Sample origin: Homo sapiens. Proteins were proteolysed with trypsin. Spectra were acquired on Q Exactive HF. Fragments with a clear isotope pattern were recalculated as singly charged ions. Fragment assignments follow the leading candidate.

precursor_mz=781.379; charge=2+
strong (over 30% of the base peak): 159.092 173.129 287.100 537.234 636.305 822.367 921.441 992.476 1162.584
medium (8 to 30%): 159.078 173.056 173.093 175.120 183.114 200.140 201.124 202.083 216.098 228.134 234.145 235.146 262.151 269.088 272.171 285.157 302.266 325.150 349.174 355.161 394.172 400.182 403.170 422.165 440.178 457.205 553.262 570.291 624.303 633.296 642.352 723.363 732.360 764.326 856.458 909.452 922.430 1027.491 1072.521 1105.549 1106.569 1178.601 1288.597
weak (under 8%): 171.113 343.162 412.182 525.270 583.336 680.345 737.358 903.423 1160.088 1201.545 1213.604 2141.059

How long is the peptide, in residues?
A total of 16 residues.

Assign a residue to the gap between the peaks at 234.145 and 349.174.
Measured gap 115.029 versus residue mass 115.027: a match to aspartate (D).

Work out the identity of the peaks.
822.37 y8, 992.48 y10, 1162.58 y12, 287.10 b3, 537.23 y5, 921.44 y9, 636.31 y6, 624.30 b7-NH3, 440.18 b5-NH3, 1105.55 y11, 173.06 b2, 553.26 b6-NH3, 234.15 y2, 400.18 b4, 228.13 internal-NL, 269.09 b3-H2O, 349.17 y3, 570.29 b6, 723.36 b8-NH3, 403.17 y8-NH3^2, 200.14 internal-NL-CO, 285.16 internal-GNL, 457.21 b5, 1213.60 b13, 903.42 y9-H2O, 171.11 internal-LG, 343.16 internal-GEVG

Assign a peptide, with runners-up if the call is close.
DGNLGLAVGEVGMDSK - 99%

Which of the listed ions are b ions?
b2, b3, b4, b5, b6 and b13.

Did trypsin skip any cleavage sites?
No missed sites.